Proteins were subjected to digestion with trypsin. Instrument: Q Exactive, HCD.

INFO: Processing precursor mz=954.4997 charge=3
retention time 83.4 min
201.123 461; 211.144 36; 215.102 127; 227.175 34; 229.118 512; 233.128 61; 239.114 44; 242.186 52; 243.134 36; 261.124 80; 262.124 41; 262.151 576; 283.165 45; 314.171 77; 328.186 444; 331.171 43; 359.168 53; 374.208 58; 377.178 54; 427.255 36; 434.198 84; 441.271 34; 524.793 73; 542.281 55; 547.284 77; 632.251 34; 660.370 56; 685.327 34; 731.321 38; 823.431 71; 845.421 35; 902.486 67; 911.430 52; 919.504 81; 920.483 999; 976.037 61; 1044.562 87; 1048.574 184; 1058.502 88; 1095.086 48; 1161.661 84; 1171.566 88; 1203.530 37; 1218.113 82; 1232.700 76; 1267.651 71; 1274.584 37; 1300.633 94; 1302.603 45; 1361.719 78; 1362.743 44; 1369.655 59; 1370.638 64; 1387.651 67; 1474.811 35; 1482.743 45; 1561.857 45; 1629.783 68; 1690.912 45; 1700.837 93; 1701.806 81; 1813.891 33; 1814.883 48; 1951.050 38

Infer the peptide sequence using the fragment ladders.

A precursor at m/z 954.4997 with charge 3+ means a neutral mass of 2860.477 Da.

Here is the y series, read from the C-terminus and starting from water plus a proton (19.018):
y2 262.151: +243.133 = a gap consistent with D + K, or R + S
y3 377.178: +115.027 = a gap consistent with D
y4 434.198: +57.020 = G
y5 547.284: +113.086 = L/I
y6 660.370: +113.086 = L/I
y7 823.431: +163.061 = Y
y8 920.483: +97.052 = P
y9 1048.574: +128.091 = K
y10 1161.661: +113.087 = L/I
y11 1232.700: +71.039 = A
y13 1474.811: +242.111 = a gap consistent with E + L/I, or N + Q
y14 1561.857: +87.046 = S
y15 1690.912: +129.055 = E
y17 1951.050: +260.138 = a gap consistent with F + L/I, or L/I + M(+15.99)
Step from the final y ion to the whole peptide (MH+): 910.43 = a stretch that the mass alone does not identify

b-ion series, N-terminus onward, starting at 1.007 (a proton):
b2 229.118: +228.111 = a gap consistent with D + L/I, or E + V, or M + P
b3 328.186: +99.068 = V
b4 427.255: +99.069 = V
b5 542.281: +115.026 = D
b? 911.430: +369.149 = a stretch that the mass alone does not identify
b? 1058.502: +147.072 = F
b? 1300.633: +242.131 = a gap consistent with E + L/I, or K + N
b? 1387.651: +87.018 = S
b? 1629.783: +242.132 = a gap consistent with E + L/I, or K + N
b? 1700.837: +71.054 = A

b 1058.502 plus y 1690.912 differs from the neutral mass plus two protons by 113.08 = L/I

Sequence with mass gaps: [gap 228.111]VVD[gap 369.149]FLES[gap 242.132]ALKPYLLG[gap 115.027][gap 243.133]. Each L may be isoleucine.

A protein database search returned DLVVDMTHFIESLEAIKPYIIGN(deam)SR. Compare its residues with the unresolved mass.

228.111 = DL (calculated 228.111)
369.149 = MTH (calculated 369.147)
242.132 = LE (calculated 242.127)
115.027 = N(deam) (calculated 115.027)
243.133 = SR (calculated 243.133)
Total: 2860.468 Da calculated, 2860.477 Da from the precursor.

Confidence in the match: 0.99
Ions assigned:
  201.123 a2
  215.102 internal VD
  227.175 internal II
  229.118 b2
  233.128 internal PY-CO
  239.114 internal TH
  242.186 internal IK
  243.134 internal IE
  261.124 internal PY
  262.151 y2
  314.171 internal VVD
  328.186 b3
  359.168 y3-H2O
  374.208 internal PYI
  377.178 y3
  427.255 b4
  434.198 y4
  524.793 y9(2+)
  542.281 b5
  547.284 y5
  660.370 y6
  685.327 b12-H2O(2+)
  823.431 y7
  902.486 y16(2+)
  911.430 b8
  920.483 y8
  976.037 y17(2+)
  1044.562 y18(2+)
  1048.574 y9
  1058.502 b9
  1095.086 y19(2+)
  1161.661 y10
  1171.566 b10
  1218.113 y21(2+)
  1232.700 y11
  1267.651 y22(2+)
  1300.633 b11
  1369.655 b12-H2O
  1387.651 b12
  1474.811 y13
  1482.743 b13-H2O
  1561.857 y14
  1629.783 b14
  1690.912 y15
  1700.837 b15
  1813.891 b16
  1814.883 b16 M+1
  1951.050 y17